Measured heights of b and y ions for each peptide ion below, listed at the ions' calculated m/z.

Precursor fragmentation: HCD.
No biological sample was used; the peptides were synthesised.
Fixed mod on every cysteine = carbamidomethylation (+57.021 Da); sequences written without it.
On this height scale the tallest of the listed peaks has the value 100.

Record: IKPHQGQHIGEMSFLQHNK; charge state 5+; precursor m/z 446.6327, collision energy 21
```
	mass=147.1128, y=5, id=y1
	mass=199.6110, y=5, id=y3++
	mass=238.6526, y=11, id=b4++
	mass=242.1863, y=16, id=b2
	mass=261.1557, y=18, id=y2
	mass=263.6403, y=5, id=y4++
	mass=302.6819, y=3, id=b5++
	mass=309.5034, y=11, id=b8+++
	mass=320.1823, y=13, id=y5++
	mass=347.1980, y=26, id=b9+++
	mass=366.2052, y=5, id=b10+++
	mass=393.7165, y=5, id=y6++
	mass=398.2146, y=32, id=y3
	mass=409.2194, y=11, id=b11+++
	mass=435.2203, y=34, id=y11+++
	mass=437.2325, y=16, id=y7++
	mass=452.8996, y=5, id=b12+++
	mass=463.7514, y=97, id=b8++
	mass=476.2980, y=3, id=b4
	mass=480.9066, y=3, id=y12+++
	mass=481.9102, y=18, id=b13+++
	mass=502.7527, y=16, id=y8++
	mass=526.2732, y=47, id=y4
	mass=530.9330, y=5, id=b14+++
	mass=542.6000, y=16, id=y14+++
	mass=567.2740, y=8, id=y9++
	mass=585.2861, y=13, id=y15+++
	mass=595.7848, y=100, id=y10++
	mass=613.3254, y=13, id=b11++
	mass=630.9725, y=11, id=y16+++
	mass=639.3573, y=18, id=y5
	mass=652.3268, y=13, id=y11++
	mass=663.3234, y=5, id=y17+++
	mass=678.8457, y=13, id=b12++
	mass=722.3617, y=34, id=b13++
	mass=786.4257, y=5, id=y6
	mass=795.8959, y=11, id=b14++
	mass=873.4577, y=5, id=y7
```

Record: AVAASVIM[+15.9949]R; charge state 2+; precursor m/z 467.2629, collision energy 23
```
	mass=171.1128, y=47, id=b2
	mass=175.1190, y=2, id=y1
	mass=242.1499, y=26, id=b3
	mass=311.1731, y=5, id=y5++
	mass=313.1870, y=11, id=b4
	mass=322.1544, y=3, id=y2
	mass=346.6916, y=2, id=y6++
	mass=382.2102, y=17, id=y7++
	mass=400.2191, y=3, id=b5
	mass=431.7444, y=5, id=y8++
	mass=435.2384, y=15, id=y3
	mass=499.2875, y=2, id=b6
	mass=534.3068, y=11, id=y4
	mass=621.3389, y=45, id=y5
	mass=692.3760, y=32, id=y6
	mass=763.4131, y=100, id=y7
```

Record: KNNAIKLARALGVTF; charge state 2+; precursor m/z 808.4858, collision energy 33
```
	mass=166.0863, y=22, id=y1
	mass=243.1452, y=14, id=b2
	mass=267.1339, y=32, id=y2
	mass=428.2252, y=18, id=b4
	mass=541.3093, y=16, id=b5
	mass=597.3775, y=22, id=b11++
	mass=625.8882, y=28, id=b12++
	mass=675.4224, y=50, id=b13++
	mass=687.4168, y=10, id=y13++
	mass=725.9463, y=26, id=b14++
	mass=744.4383, y=28, id=y14++
	mass=763.4461, y=10, id=y7
	mass=834.4832, y=30, id=y8
	mass=947.5673, y=50, id=y9
	mass=1075.6622, y=100, id=y10
	mass=1080.6637, y=12, id=b10
	mass=1188.7463, y=40, id=y11
	mass=1259.7834, y=16, id=y12
	mass=1373.8263, y=26, id=y13
	mass=1487.8693, y=16, id=y14
```

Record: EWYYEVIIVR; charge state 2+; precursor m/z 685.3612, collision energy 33
```
	mass=175.1190, y=35, id=y1
	mass=274.1874, y=13, id=y2
	mass=316.1292, y=34, id=b2
	mass=387.2714, y=25, id=y3
	mass=479.1925, y=8, id=b3
	mass=500.3555, y=40, id=y4
	mass=599.4239, y=49, id=y5
	mass=728.4665, y=82, id=y6
	mass=891.5298, y=100, id=y7
	mass=1054.5931, y=88, id=y8
	mass=1240.6725, y=3, id=y9
```